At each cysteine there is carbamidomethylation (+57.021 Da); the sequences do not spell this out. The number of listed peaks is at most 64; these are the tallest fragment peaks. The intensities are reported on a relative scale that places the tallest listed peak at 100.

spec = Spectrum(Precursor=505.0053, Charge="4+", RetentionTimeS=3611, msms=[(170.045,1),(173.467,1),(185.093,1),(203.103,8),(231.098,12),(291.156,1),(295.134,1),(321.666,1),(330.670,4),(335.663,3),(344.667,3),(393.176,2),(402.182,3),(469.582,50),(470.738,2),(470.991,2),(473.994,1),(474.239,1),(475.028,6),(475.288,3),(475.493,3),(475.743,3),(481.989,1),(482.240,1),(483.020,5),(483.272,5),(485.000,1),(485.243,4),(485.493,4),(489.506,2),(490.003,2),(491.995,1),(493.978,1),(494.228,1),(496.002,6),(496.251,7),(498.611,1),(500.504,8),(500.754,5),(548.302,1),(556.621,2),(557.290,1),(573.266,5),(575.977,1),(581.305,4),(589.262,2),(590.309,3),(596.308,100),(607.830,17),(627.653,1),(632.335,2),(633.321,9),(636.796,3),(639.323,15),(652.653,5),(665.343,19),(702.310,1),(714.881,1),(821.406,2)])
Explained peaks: 632.335 y5+, 607.830 y10++, 665.343 y11++ +D, 714.881 y12++ +V, 596.308 y15+++ +SRD, 639.323 y16+++ +E, 231.098 b2+ +TE, 474.239 b4+ +SR, 589.262 b5+ +D, 295.134 b5++, 344.667 b6++ +V, 402.182 b7++ +D, 636.796 b11++, 557.290 b14+++ +IQR, 633.321 b16+++ +LD, 335.663 b6-H2O++, 393.176 b7-H2O++, 203.103 a2+, 500.504 precursor-H2O++++, 500.754 precursor-NH3++++
Suggested sequence: TESRDVDSRPEIQRLDT
P(correct): 99%
Could also be: n/a
Modifications: none
Elemental formula: C81H137N27O33
Calculated monoisotopic mass: 2015.9872 Da
Bond coverage: 10 of 16
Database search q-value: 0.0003
Protein's organism: Mus musculus
Precursor neutral mass: 2015.992 Da
Order taken from the database: S3-R4, S8-E11, Q13-R14, L15-D16

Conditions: The sample material stems from Mus musculus. Experimental condition: run type: fraction series; strain: C57BL/6; material: cerebellum; extract: synaptosome fraction; treatment: DSSO cross-linking; fraction: SCX fraction 19. Proteolytic enzyme: trypsin. The instrument was LTQ Orbitrap Elite, and the fragmentation method was CID.